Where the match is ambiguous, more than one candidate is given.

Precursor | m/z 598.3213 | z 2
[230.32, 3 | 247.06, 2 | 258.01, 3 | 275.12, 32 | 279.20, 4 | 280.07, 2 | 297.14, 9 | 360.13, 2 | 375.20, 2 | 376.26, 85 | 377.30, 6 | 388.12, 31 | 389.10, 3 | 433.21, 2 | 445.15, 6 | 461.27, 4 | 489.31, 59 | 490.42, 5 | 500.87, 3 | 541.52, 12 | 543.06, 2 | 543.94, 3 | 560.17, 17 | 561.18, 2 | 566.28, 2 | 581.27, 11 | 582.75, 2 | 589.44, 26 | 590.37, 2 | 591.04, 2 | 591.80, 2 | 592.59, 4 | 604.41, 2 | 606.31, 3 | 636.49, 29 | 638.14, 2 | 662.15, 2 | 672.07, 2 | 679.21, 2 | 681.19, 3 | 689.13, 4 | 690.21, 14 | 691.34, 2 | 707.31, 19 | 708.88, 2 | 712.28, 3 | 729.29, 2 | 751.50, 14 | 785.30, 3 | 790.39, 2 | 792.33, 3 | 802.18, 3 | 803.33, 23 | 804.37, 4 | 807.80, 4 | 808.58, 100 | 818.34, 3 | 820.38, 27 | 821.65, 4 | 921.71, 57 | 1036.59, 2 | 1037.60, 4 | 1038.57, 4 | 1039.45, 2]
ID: NC(+57.02)IGDFLK(+229.16), probability 99%
Modifications: carbamidomethylation on C2 and a TMT 6/10/11-plex tag on K8 | Elemental formula: C50[13C]4H87N12[15N]O15S | Mass error: +0.9 ppm | Intensity explained: 84% | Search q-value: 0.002 | From protein: Cullin-associated NEDD8-dissociated protein 1 (CAND1, Q86VP6) | Position in protein: 1006-1013 | Species: Homo sapiens | Precursor neutral mass: 1194.628 Da | Stretches of unproven order: none
Matched peaks:
[230.32, 3 (n/a) | 247.06, 2 (a2) | 258.01, 3 (b2-NH3) | 275.12, 32 (b2) | 279.20, 4 (n/a) | 280.07, 2 (n/a) | 297.14, 9 (n/a) | 360.13, 2 (a3) | 375.20, 2 (n/a) | 376.26, 85 (y1) | 377.30, 6 (y1 13C) | 388.12, 31 (b3) | 389.10, 3 (b3 13C) | 433.21, 2 (n/a) | 445.15, 6 (b4) | 461.27, 4 (y6^2+) | 489.31, 59 (y2) | 490.42, 5 (y2 13C) | 500.87, 3 (n/a) | 541.52, 12 (y7^2+) | 543.06, 2 (n/a) | 543.94, 3 (n/a) | 560.17, 17 (b5) | 561.18, 2 (b5 13C) | 566.28, 2 (n/a) | 581.27, 11 (n/a) | 582.75, 2 (n/a) | 589.44, 26 (parent-H2O^2+) | 590.37, 2 (n/a) | 591.04, 2 (n/a) | 591.80, 2 (n/a) | 592.59, 4 (n/a) | 604.41, 2 (n/a) | 606.31, 3 (n/a) | 636.49, 29 (y3) | 638.14, 2 (n/a) | 662.15, 2 (n/a) | 672.07, 2 (n/a) | 679.21, 2 (n/a) | 681.19, 3 (n/a) | 689.13, 4 (n/a) | 690.21, 14 (b6-NH3) | 691.34, 2 (b6-NH3 13C) | 707.31, 19 (b6) | 708.88, 2 (n/a) | 712.28, 3 (n/a) | 729.29, 2 (n/a) | 751.50, 14 (y4) | 785.30, 3 (n/a) | 790.39, 2 (y5-H2O) | 792.33, 3 (n/a) | 802.18, 3 (n/a) | 803.33, 23 (b7-NH3) | 804.37, 4 (b7-NH3 13C) | 807.80, 4 (n/a) | 808.58, 100 (y5) | 818.34, 3 (n/a) | 820.38, 27 (b7) | 821.65, 4 (n/a) | 921.71, 57 (y6) | 1036.59, 2 (n/a) | 1037.60, 4 (n/a) | 1038.57, 4 (n/a) | 1039.45, 2 (n/a)]

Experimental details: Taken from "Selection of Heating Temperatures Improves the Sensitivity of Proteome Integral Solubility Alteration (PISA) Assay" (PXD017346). Sample: Homo sapiens. Sample details: material: cell line lysate. The peptides result from digestion with trypsin. Run on Orbitrap Fusion, fragmented with CID. Fragment m/z values are accurate only to about 0.5.